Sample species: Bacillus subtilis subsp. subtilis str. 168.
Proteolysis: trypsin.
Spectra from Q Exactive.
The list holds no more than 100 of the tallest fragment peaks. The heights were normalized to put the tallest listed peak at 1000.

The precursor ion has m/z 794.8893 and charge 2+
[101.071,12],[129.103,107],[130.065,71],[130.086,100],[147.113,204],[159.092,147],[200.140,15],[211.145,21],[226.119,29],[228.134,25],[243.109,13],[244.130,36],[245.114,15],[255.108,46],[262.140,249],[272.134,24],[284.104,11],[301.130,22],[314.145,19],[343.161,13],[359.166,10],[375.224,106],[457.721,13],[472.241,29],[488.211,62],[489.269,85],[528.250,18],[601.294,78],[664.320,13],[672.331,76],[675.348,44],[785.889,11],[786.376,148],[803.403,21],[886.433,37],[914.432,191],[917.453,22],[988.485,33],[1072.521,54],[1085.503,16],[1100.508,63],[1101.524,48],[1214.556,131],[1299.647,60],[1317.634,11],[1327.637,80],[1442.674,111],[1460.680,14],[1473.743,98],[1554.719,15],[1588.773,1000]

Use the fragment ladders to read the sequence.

The precursor is at m/z 794.8893, its charge is 2+, and its neutral mass is 1587.764 Da.

y ions in order from the C-terminus, measured from water plus a proton (19.018):
y1 147.113: +128.095 = K
y2 262.140: +115.027 = D
y3 375.224: +113.084 = L/I
y4 489.269: +114.045 = N
y5 675.348: +186.079 = W
y6 803.403: +128.055 = Q
y7 917.453: +114.050 = N
y8 988.485: +71.032 = A
y? 1317.634: +329.149 = residues not identified by this step
y? 1473.743: +156.109 = R
Subtract the last y ion from the whole peptide (MH+): 115.03 = D

b ions read from the N-terminal end; the starting point is a proton (1.007):
b2 272.134: +271.127 = possibly D + R (order not shown)
b3 359.166: +87.032 = S
b4 488.211: +129.045 = E
b5 601.294: +113.083 = L/I
b6 672.331: +71.037 = A
b7 786.376: +114.045 = N
b8 914.432: +128.056 = Q
b9 1100.508: +186.076 = W
b10 1214.556: +114.048 = N
b11 1327.637: +113.081 = L/I
b12 1442.674: +115.037 = D
Last b ion to whole peptide (MH+, less water): 128.09 = K

Peptide match DRSEIANQWNLDK; calc. mass 1587.764 Da. The masses do not tell L from I, so that choice is not read from the ladders.

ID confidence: 0.99
What each peak is: 101.071 [Imm-Q], 129.103 [y1-H2O], 130.086 [y1-NH3], 147.113 [y1], 159.092 [Imm-W], 200.140 [internal-NL-CO], 228.134 [internal-NL], 243.109 [internal-NQ], 244.130 [y2-H2O], 245.114 [y2-NH3], 255.108 [b2-NH3], 262.140 [y2], 272.134 [b2], 301.130 [internal-WN], 314.145 [internal-ANQ], 343.161 [internal-NLD], 359.166 [b3], 375.224 [y3], 457.721 [b8++], 472.241 [y4-NH3], 488.211 [b4], 489.269 [y4], 601.294 [b5], 664.320 [b11++], 672.331 [b6], 675.348 [y5], 785.889 [parent-H2O++], 786.376 [b7], 803.403 [y6], 886.433 [a8], 914.432 [b8], 917.453 [y7], 988.485 [y8], 1072.521 [a9], 1100.508 [b9], 1214.556 [b10], 1299.647 [y11-H2O], 1317.634 [y11], 1327.637 [b11], 1442.674 [b12], 1473.743 [y12], 1588.773 [parent]